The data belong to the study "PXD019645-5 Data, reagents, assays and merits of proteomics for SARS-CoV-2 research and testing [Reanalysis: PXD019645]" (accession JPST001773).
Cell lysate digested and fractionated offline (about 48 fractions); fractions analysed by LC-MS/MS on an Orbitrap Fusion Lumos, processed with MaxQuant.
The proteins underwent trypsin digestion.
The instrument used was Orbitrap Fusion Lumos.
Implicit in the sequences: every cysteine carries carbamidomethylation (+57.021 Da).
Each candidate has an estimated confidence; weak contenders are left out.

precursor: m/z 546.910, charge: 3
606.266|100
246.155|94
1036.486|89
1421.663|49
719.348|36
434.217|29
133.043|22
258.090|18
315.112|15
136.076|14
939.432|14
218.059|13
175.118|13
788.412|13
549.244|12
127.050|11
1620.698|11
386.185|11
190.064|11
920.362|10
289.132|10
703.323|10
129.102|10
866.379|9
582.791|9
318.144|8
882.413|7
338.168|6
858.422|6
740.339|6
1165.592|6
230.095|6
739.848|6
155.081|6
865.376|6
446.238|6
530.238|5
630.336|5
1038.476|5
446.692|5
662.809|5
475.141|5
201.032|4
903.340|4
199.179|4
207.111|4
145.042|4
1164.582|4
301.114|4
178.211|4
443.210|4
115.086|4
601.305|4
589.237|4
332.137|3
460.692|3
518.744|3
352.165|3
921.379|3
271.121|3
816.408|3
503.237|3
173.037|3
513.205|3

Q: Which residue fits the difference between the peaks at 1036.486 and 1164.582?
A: The spacing of 128.096 matches lysine (K), whose residue mass is 128.095.

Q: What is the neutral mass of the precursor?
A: M = (m/z − 1.00728) × 3 = 1637.708 Da.

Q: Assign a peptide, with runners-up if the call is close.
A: CGPCKPGYIGDQMR
Posterior probability: 99%
Alternatives: nothing close

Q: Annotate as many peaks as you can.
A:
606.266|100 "y5"
246.155|94 "?"
1036.486|89 "y9"
1421.663|49 "y12"
719.348|36 "y6"
434.217|29 "y3"
133.043|22 "a1"
258.090|18 "internal PC"
315.112|15 "b3"
136.076|14 "immonium Y"
939.432|14 "y8"
218.059|13 "b2"
175.118|13 "y1"
788.412|13 "?"
549.244|12 "y4"
127.050|11 "?"
1620.698|11 "?"
386.185|11 "internal PCK"
190.064|11 "a2"
920.362|10 "?"
289.132|10 "y2-NH3"
703.323|10 "internal PCKPGY"
129.102|10 "?"
866.379|9 "?"
582.791|9 "y10++"
318.144|8 "internal PGY"
882.413|7 "y7"
338.168|6 "?"
858.422|6 "?"
740.339|6 "?"
1165.592|6 "?"
230.095|6 "internal PC-CO"
739.848|6 "y13++"
155.081|6 "internal GP"
865.376|6 "?"
446.238|6 "internal KPGY"
530.238|5 "?"
630.336|5 "?"
1038.476|5 "?"
446.692|5 "?"
662.809|5 "y11++"
475.141|5 "b4"
201.032|4 "?"
903.340|4 "b8-NH3"
199.179|4 "?"
207.111|4 "?"
145.042|4 "?"
1164.582|4 "y10"
301.114|4 "internal GDQ"
178.211|4 "?"
443.210|4 "internal GPCK"
115.086|4 "?"
601.305|4 "?"
589.237|4 "y5-NH3"
332.137|3 "?"
460.692|3 "b8++"
518.744|3 "y9++"
352.165|3 "?"
921.379|3 "?"
271.121|3 "?"
816.408|3 "?"
503.237|3 "?"
173.037|3 "?"
513.205|3 "?"